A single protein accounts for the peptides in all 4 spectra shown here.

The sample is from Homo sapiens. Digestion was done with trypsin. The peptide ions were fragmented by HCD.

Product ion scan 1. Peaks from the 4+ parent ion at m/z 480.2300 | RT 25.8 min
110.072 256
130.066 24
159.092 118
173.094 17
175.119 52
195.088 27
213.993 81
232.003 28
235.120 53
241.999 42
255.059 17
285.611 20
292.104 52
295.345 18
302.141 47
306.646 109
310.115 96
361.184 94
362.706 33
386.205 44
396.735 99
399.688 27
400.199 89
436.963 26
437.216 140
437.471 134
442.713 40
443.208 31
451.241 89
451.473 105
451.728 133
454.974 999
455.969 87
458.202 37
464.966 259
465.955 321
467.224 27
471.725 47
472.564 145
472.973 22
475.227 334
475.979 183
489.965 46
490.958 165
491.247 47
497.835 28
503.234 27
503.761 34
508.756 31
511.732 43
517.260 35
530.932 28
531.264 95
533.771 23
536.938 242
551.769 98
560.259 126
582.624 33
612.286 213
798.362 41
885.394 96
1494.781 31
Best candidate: DGHHRPVPHSWHNGER (confidence 99%)
Ions assigned: imm H 110.072, imm W 159.092, y1+ 175.119, int. GH 195.088, int. PH 235.120, b3-H2O+ 292.104, b5++ 302.141, y5++ 306.646, b3+ 310.115, y3+ 361.184, y6++ 399.688, b7++ 400.199, y14++++ 437.216, y14++++ isotope 437.471, y7++ 443.208, y15++++ 451.473, y15++++ isotope 451.728, y4-NH3+ 458.202, y4+ 475.227, prec-NH3++++ 475.979, y12+++ 491.247, y8++ 511.732, b9++ 517.260, y13+++ 536.938, b10-H2O++ 551.769, y9++ 560.259, y14+++ 582.624, y5+ 612.286, y6+ 798.362, y7+ 885.394

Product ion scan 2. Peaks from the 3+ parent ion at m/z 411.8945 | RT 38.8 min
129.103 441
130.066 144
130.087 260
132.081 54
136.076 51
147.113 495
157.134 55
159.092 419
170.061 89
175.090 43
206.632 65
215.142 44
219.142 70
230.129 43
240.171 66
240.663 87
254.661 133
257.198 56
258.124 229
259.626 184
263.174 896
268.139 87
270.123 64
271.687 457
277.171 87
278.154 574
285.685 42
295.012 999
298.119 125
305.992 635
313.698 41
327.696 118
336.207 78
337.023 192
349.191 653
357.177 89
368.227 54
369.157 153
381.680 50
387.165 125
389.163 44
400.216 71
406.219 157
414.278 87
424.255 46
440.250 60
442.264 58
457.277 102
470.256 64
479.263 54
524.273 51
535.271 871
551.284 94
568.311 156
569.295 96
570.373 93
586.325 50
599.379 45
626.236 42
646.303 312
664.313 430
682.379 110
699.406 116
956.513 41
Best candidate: KKEALEWAMK (confidence 99%)
Ions assigned: b2++ 129.103, y1-NH3+ 130.087, y1+ 147.113, imm W 159.092, int. WA-CO 230.129, b2-NH3+ 240.171, b2+ 257.198, int. WA 258.124, y4-NH3++ 259.626, y4++ 268.139, b5-NH3++ 277.171, y2+ 278.154, b5++ 285.685, y3+ 349.191, b3-H2O+ 368.227, int. EWA-H2O 369.157, int. EWA 387.165, int. WAM 389.163, prec-NH3+++ 406.219, b4-NH3+ 440.250, int. KEAL 442.264, b4+ 457.277, b8-NH3++ 470.256, y4+ 535.271, y5-H2O+ 646.303, y5+ 664.313, b6-NH3+ 682.379, b6+ 699.406, b8+ 956.513

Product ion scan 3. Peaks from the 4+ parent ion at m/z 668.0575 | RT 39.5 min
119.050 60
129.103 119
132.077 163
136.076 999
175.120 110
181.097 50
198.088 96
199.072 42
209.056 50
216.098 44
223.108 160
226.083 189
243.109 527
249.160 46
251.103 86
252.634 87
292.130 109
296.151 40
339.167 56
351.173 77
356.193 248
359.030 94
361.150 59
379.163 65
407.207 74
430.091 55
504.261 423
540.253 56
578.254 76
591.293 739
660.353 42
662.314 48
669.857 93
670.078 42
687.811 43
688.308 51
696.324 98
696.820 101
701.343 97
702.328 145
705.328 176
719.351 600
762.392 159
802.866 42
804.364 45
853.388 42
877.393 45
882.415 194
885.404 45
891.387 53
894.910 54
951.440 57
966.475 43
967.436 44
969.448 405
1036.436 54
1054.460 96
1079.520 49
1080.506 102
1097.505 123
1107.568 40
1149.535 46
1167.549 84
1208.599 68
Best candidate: NQLYSRPGYENSYQSYQSPTMR (confidence 99%)
Ions assigned: imm Y 136.076, y1+ 175.120, int. QS-H2O 198.088, int. QS 216.098, int. YS-CO 223.108, b2-NH3+ 226.083, b2+ 243.109, int. YS 251.103, y4++ 252.634, int. YQ 292.130, y5++ 296.151, b3-NH3+ 339.167, y6-H2O++ 351.173, b3+ 356.193, int. SYQ-H2O 361.150, int. SYQ 379.163, y3+ 407.207, y4+ 504.261, y9-H2O++ 540.253, y5+ 591.293, b12-H2O++ 696.324, b12-NH3++ 696.820, y6-H2O+ 701.343, y6-NH3+ 702.328, b12++ 705.328, y6+ 719.351, b6+ 762.392, y7+ 882.415, b15-H2O++ 885.404, y8-H2O+ 951.440, y8+ 969.448, b9+ 1079.520, y9+ 1097.505

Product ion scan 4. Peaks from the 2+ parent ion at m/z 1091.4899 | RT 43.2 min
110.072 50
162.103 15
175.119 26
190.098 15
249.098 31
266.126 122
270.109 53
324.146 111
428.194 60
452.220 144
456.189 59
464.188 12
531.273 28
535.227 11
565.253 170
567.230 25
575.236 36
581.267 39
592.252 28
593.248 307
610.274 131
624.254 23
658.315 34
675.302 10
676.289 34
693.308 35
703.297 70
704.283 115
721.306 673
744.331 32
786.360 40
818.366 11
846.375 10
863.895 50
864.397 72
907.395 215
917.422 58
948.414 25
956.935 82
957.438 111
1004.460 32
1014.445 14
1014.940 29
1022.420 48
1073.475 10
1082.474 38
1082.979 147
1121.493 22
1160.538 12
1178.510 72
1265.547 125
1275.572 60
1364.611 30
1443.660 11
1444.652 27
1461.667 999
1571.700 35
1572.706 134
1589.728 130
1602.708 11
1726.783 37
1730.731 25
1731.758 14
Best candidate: PGDWHQPVSGVDYYEGGYR (confidence 99%)
Ions assigned: imm H 110.072, y1+ 175.119, int. HQ 266.126, b3+ 270.109, int. WH 324.146, a4+ 428.194, y4+ 452.220, b4+ 456.189, a5+ 565.253, int. DWHQ 567.230, b5-H2O+ 575.236, y5+ 581.267, b5+ 593.248, a6+ 693.308, b6-H2O+ 703.297, b6-NH3+ 704.283, b6+ 721.306, y6+ 744.331, y14-H2O++ 786.360, b7+ 818.366, y15++ 863.895, y15++ isotope 864.397, y7+ 907.395, b8+ 917.422, y16-NH3++ 948.414, y16++ 956.935, y16++ isotope 957.438, b9+ 1004.460, y17++ 1014.445, y17++ isotope 1014.940, y8+ 1022.420, prec-H2O++ 1082.474, prec-NH3++ 1082.979, y9+ 1121.493, b11+ 1160.538, y10+ 1178.510, y11+ 1265.547, b12+ 1275.572, y12+ 1364.611, y13-H2O+ 1443.660, y13-NH3+ 1444.652, y13+ 1461.667, y14-H2O+ 1571.700, y14-NH3+ 1572.706, y14+ 1589.728, y15+ 1726.783, b15+ 1730.731

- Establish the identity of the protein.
  Protein transport protein Sec16B (SEC16B, Q96JE7).

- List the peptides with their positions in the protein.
  DGHHRPVPHSWHNGER (30-45), PGDWHQPVSGVDYYEGGYR (76-94), NQLYSRPGYENSYQSYQSPTMR (95-116), KKEALEWAMK (454-463).

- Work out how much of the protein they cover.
  6% (67 of 1060 residues).